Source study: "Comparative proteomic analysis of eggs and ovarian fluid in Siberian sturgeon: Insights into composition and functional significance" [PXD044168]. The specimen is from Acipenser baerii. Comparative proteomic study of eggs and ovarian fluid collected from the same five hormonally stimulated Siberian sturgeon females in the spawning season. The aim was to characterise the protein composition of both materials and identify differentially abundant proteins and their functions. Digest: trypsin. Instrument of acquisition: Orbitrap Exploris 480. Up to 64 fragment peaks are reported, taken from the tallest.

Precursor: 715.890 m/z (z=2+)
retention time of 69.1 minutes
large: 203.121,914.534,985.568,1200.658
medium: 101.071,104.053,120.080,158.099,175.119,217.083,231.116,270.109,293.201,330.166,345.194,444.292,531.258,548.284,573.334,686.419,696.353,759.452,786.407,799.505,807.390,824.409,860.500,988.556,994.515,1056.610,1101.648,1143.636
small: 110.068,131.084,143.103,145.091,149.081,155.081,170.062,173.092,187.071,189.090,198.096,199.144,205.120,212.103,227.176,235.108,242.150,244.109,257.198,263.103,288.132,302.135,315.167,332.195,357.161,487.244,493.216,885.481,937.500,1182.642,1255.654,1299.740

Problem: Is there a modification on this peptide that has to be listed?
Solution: No reportable modification.

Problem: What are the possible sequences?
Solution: MVGSAADLLEVGLR 0.99

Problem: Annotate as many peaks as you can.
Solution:
1200.658 y(12)
203.121 a(2)
985.568 y(9)
914.534 y(8)
1056.610 y(10)
799.505 y(7)
686.419 y(6)
231.116 b(2)
104.053 imm. M
1143.636 y(11)
573.334 y(5)
444.292 y(4)
175.119 y(1)
1182.642 y(12)-H2O
315.167 internal-VGSA
357.161 b(4)-H2O
187.071 internal-AD
227.176 internal-LL

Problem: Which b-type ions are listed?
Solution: b2.